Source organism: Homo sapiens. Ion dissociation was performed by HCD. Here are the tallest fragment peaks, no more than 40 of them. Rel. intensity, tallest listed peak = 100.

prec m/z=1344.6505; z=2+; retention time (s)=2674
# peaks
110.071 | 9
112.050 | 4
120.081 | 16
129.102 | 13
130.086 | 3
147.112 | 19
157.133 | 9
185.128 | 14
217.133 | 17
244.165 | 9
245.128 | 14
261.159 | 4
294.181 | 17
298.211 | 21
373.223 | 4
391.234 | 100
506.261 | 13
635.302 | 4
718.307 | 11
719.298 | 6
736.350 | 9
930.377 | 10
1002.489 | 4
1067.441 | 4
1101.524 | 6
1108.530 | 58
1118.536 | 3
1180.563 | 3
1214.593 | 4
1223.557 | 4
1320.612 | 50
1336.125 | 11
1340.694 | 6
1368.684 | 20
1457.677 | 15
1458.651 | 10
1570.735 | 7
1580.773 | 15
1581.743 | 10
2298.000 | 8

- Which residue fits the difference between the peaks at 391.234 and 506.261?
  gap=115.027; residue=aspartate (D); residue mass=115.027

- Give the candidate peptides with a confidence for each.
  ALLFSNNTQELHPDPFQTEDPFK
Posterior probability: 0.99

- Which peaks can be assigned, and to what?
  110.071 is Imm-H, 120.081 is Imm-F, 129.102 is y1-H2O, 130.086 is y1-NH3, 147.112 is y1, 157.133 is a2, 185.128 is b2, 217.133 is int. PF-CO, 245.128 is int. PF, 261.159 is int. LF, 294.181 is y2, 298.211 is b3, 373.223 is y3-H2O, 391.234 is y3, 506.261 is y4, 635.302 is y5, 718.307 is int. PFQTED, 736.350 is y6, 1101.524 is b10-NH3, 1108.530 is y9, 1118.536 is b10, 1214.593 is b11-NH3, 1223.557 is y10, 1320.612 is y11, 1336.125 is precursor-NH3²⁺, 1340.694 is a12, 1368.684 is b12, 1457.677 is y12, 1570.735 is y13, 1580.773 is b14

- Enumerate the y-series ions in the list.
  y1, y2, y3, y4, y5, y6, y9, y10, y11, y12 and y13.

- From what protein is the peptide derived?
  Epidermal growth factor receptor substrate 15-like 1 (EPS15L1, Q9UBC2), residues 605 to 627.